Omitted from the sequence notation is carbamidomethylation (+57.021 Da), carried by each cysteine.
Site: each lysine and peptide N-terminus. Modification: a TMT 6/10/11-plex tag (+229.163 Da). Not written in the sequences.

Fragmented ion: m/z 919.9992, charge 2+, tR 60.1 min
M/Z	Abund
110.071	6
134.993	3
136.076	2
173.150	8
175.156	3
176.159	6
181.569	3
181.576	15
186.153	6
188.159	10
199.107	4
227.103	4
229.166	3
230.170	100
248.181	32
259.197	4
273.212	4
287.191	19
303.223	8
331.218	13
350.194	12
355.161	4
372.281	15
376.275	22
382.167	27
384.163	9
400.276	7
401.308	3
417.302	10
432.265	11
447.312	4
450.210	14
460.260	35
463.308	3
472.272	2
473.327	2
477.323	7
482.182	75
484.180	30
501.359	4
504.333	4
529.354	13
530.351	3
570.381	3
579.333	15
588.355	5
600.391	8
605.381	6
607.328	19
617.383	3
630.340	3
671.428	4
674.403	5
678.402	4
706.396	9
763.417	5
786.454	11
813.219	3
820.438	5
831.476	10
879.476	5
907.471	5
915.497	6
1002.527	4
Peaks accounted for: 376.28 = y1 +K, 477.32 = y2 +T, 605.38 = y3 +Q, 831.48 = y5 +PE, 331.22 = b1 +T, 460.26 = b2 +E, 607.33 = b3 +F, 706.40 = b4 +V, 763.42 = b5 +G, 820.44 = b6 +G, 907.47 = b7 +S, 588.36 = y3-NH3, 915.50 = y6-NH3, 1002.53 = y7-NH3, 303.22 = a1, 432.27 = a2, 579.33 = a3, 678.40 = a4, 879.48 = a7, 355.16 = PEQ internal, 230.17 = whole tag
Best candidate: TEFVGGSTPEQTK (confidence 0.99)
Chemical formula: C75[13C]8H133N17[15N]2O27 | Calculated monoisotopic mass: 1837.9827 Da | Precursor error: +0.6 ppm | Matched intensity: 42% | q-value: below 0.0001 | Source protein: Autophagy-related protein 2 homolog B (Atg2b, Q80XK6) | Position in protein: 790-802 | Order not fixed by the main ion series: P9-E10

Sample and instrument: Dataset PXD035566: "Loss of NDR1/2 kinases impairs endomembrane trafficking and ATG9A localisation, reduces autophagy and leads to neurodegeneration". Derived from Mus musculus. Sample details: strain: C57BL/6J background; material: hippocampus; time: postnatal day 20; extract: total proteome (phospho-enrichment flow-through), high-pH reversed-phase fraction; tmt mix: 5 control and 5 Ndr1/2 double knockout hippocampi; fraction: high-pH fraction 4. Enzyme used for proteolysis: trypsin. MS instrument: Orbitrap Eclipse | fragmentation: HCD.